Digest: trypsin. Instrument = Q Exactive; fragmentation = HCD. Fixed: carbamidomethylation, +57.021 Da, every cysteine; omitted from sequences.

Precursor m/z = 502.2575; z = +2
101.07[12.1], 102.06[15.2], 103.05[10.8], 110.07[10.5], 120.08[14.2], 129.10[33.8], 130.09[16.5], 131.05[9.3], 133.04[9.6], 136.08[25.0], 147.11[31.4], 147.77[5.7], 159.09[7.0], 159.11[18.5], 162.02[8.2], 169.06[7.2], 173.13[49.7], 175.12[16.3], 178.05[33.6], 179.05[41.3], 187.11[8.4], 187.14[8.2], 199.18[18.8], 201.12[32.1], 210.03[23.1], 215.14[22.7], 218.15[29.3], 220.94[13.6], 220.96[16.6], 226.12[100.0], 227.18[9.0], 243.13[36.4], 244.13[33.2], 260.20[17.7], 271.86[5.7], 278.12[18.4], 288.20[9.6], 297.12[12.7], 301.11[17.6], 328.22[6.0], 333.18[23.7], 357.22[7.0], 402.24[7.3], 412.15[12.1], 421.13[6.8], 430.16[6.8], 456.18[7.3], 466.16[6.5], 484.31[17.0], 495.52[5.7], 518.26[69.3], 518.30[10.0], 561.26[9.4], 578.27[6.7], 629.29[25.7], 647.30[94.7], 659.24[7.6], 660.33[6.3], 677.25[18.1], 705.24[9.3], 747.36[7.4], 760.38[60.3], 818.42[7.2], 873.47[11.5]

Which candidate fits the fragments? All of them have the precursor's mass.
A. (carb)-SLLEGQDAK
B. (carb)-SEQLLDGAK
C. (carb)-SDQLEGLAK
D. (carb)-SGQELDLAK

A
Totals of matched b and y ions: 10 for A, 4 for B, 4 for C and 4 for D.

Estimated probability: 0.90
Annotated peaks: 101.07 imm Q | 102.06 imm E | 103.05 a1 | 129.10 y1-H2O | 130.09 y1-NH3 | 131.05 b1 | 147.11 y1 | 199.18 int. LL-CO | 201.12 y2-NH3 | 215.14 int. LE-CO | 218.15 y2 | 226.12 b2-H2O | 227.18 int. LL | 243.13 int. LE | 244.13 b2 | 301.11 int. GQD | 333.18 y3 | 357.22 b3 | 518.26 y5 | 629.29 y6-H2O | 647.30 y6 | 760.38 y7 | 873.47 y8